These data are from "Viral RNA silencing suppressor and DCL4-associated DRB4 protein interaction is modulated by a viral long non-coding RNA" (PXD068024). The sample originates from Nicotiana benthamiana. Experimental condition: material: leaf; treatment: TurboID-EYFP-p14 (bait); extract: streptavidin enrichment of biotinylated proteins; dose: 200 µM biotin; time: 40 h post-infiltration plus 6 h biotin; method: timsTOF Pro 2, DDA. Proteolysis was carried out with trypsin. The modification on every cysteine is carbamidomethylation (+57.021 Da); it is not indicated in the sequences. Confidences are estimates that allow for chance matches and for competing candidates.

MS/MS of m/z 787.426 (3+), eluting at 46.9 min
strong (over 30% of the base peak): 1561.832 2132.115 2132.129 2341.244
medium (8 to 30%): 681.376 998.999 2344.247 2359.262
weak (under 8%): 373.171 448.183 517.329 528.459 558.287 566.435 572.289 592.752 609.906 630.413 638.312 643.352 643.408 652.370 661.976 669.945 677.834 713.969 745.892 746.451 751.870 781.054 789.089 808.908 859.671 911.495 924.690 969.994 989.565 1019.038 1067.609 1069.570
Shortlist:
1. QVPVDAIFQ[Deamidated]KDEMIDIIGVTK | 45%
2. QVPVDAIFQKDEMIDIIGVTK via the M+1 peak | 30%
3. another sequence or form | 25%
Neutral mass: 2359.256 Da
Peaks accounted for for the leading candidate: 517.329 is y5, 630.413 is y6, 989.565 is y9, 681.376 is y12^2, 745.892 is y13^2, 911.495 is y16^2, 751.870 is b13^2, 677.834 is b12-NH3^2, 969.994 is b17-H2O^2, 998.999 is b18-NH3^2